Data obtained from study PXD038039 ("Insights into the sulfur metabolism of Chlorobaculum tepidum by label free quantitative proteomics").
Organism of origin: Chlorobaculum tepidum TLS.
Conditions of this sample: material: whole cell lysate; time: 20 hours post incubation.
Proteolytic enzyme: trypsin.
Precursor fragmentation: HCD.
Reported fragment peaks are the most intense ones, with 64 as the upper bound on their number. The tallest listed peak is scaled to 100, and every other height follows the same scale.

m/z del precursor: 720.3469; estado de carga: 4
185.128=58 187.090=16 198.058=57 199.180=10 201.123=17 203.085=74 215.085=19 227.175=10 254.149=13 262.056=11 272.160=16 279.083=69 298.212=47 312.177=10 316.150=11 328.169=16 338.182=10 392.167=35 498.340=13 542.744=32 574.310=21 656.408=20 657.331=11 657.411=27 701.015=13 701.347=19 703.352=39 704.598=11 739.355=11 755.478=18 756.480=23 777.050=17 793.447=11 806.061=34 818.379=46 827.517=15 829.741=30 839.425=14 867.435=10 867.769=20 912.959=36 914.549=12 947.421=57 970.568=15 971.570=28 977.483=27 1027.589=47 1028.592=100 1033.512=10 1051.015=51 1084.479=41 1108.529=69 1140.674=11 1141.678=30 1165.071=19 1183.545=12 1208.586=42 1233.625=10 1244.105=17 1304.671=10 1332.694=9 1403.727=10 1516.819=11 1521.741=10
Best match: MM[+15.9949]LASLDFEFRPQIVHEDEYVHR, probability 0.60 or M[+15.9949]MLASLDFEFRPQIVHEDEYVHR, probability 0.35
The fragments leave the site open.
Species: Chlorobaculum tepidum
Interpreted peaks (best match): SL internal (201.123); b(2)-CH4SO (215.085); LAS-H2O internal (254.149); LAS internal (272.160); b(2) (279.083); y(2) (312.177); SLD internal (316.150); b(3)-CH4SO (328.169); b(3) (392.167); y(8)++ (542.744); y(4) (574.310); y(16)+++ (701.015); y(16)+++ 13C (701.347); y(5) (703.352); y(17)+++ (739.355); y(18)+++ (777.050); y(19)+++ (806.061); y(6) (818.379); y(20)+++ (829.741); y(13)++ (839.425); y(21)+++ (867.435); y(21)+++ 13C (867.769); y(14)++ (912.959); y(7) (947.421); y(15)++ (977.483); y(16)++ (1051.015); y(8) (1084.479); y(17)++ (1108.529); y(18)++ (1165.071); y(9) (1183.545); y(19)++ (1208.586); y(20)++ (1244.105); y(12) (1521.741)
Likely interfering peptide: ALLLGGSAVSAPLLR (2+, m/z 719.44): b(2) (185.128); b(3) (298.212); y(4) (498.340); y(6) (656.408); y(7) (755.478); y(10) (970.568); y(11) (1027.589); y(12) (1140.674)